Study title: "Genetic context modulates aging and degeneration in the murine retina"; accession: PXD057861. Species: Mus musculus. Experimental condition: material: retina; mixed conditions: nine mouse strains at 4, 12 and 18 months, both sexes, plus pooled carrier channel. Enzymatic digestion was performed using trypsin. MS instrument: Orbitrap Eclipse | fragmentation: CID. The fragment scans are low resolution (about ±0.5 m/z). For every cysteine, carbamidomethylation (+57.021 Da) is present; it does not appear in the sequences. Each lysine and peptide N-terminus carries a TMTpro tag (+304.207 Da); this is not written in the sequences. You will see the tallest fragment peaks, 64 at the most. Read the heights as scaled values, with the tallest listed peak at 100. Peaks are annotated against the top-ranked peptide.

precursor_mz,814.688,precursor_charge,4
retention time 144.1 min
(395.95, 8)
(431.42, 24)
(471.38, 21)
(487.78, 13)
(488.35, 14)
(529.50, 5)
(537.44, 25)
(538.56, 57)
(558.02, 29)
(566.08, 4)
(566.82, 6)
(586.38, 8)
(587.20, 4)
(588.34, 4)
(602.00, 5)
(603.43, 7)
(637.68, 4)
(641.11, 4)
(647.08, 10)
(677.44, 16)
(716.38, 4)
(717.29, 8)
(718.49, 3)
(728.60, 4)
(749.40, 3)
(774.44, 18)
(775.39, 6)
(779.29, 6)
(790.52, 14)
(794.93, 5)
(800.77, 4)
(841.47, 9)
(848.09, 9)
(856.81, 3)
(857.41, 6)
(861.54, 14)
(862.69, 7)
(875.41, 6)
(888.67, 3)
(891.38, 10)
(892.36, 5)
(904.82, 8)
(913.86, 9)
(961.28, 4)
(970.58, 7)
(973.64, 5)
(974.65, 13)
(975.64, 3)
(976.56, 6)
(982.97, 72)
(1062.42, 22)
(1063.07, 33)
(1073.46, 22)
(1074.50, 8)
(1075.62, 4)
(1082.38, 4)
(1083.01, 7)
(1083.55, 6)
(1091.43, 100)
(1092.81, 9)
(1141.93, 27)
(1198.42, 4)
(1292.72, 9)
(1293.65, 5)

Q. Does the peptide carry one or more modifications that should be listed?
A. No reportable modification.

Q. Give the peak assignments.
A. b6 2+ 431.42, y4 471.38, y10 2+ 537.44, b8 2+ 538.56, y5 586.38, y5 isotope 587.20, b3-H2O 588.34, b10 2+ 647.08, b4 677.44, y6 717.29, y6 isotope 718.49, y7 774.44, y7 isotope 775.39, b5 790.52, b14-H2O 2+ 848.09, y8-H2O 857.41, b6 861.54, b6 isotope 862.69, y8 875.41, b15-H2O 2+ 904.82, b15 2+ 913.86, b7 974.65, b7 isotope 975.64, y9 976.56, y18 2+ 982.97, y19 2+ 1062.42, y10 1073.46, y10 isotope 1074.50, y20 2+ 1091.43, y21 2+ 1141.93, b10 1292.72, b10 isotope 1293.65

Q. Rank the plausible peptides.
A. LSTAIALTGCPPLLLLDEPTTGMDPQAR
Assignment confidence: 99%